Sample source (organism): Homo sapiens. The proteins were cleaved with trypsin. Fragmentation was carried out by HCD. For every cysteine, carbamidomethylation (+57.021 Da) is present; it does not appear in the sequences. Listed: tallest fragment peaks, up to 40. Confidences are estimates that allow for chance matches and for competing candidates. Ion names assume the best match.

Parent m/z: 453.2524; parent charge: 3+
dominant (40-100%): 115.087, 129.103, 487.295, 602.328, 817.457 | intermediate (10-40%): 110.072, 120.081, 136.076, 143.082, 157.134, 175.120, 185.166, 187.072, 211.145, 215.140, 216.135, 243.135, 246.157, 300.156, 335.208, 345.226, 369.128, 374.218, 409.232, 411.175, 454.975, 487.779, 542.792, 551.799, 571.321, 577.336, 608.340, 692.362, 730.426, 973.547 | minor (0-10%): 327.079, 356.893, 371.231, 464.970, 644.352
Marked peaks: 115.087: a2 | 143.082: b2 | 175.120: y1 | 187.072: internal EG | 215.140: internal LE-CO | 216.135: internal SK | 243.135: internal LE | 246.157: y2 | 300.156: internal LEG | 374.218: y3 | 409.232: y7(2+) | 542.792: y10-H2O(2+) | 551.799: y10(2+) | 602.328: y5 | 608.340: y11(2+) | 730.426: y6 | 817.457: y7 | 973.547: y9
Top candidate: AALEGVSKDLQAR (99%)
PTMs: none | Precursor error: -0.6 ppm | Share of listed intensity explained: 58% | Bond coverage: 9 of 12 | Organism: Homo sapiens | Observed mass: 1356.735 Da | Order taken from the database: G5-V6, D9-L10